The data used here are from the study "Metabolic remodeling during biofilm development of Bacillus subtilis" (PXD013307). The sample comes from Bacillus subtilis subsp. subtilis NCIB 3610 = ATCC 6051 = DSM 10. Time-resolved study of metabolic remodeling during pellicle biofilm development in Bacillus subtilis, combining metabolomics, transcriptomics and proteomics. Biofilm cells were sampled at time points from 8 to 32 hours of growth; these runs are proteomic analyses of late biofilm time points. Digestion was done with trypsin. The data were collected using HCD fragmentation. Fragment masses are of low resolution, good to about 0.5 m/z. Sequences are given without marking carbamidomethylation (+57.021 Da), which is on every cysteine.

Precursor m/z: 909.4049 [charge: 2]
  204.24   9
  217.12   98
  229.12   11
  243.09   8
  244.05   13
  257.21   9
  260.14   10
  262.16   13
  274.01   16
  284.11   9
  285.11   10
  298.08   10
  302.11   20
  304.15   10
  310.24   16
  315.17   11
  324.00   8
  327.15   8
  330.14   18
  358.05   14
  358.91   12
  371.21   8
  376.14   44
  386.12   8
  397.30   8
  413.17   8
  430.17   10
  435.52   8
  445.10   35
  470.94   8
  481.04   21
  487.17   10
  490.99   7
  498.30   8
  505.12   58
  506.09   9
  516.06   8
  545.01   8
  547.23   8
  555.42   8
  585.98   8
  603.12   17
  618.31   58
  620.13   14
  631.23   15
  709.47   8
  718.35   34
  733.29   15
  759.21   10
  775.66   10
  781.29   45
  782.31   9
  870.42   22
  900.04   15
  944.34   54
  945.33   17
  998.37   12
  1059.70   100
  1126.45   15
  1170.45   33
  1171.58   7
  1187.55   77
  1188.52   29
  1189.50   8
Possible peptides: {"SELDWQDYYIENSR": "confident, 99%"}
Modified residues: none
Calculated monoisotopic mass: 1816.7904 Da
Intensity explained: 61%
Taxon: Bacillus subtilis
Measured neutral mass: 1816.795 Da
Residues whose order the peaks leave open: S1-E2, S13-R14
Peaks accounted for: 217.12 b2; 244.05 y2-H2O; 262.16 y2; 302.11 a3; 330.14 b3; 358.05 y3-H2O; 376.14 y3; 445.10 b4; 487.17 y4-H2O; 505.12 y4; 506.09 y4+i; 603.12 a5; 618.31 y5; 631.23 b5; 759.21 b6; 781.29 y6; 782.31 y6+i; 944.34 y7; 945.33 y7+i; 1059.70 y8; 1187.55 y9; 1188.52 y9+i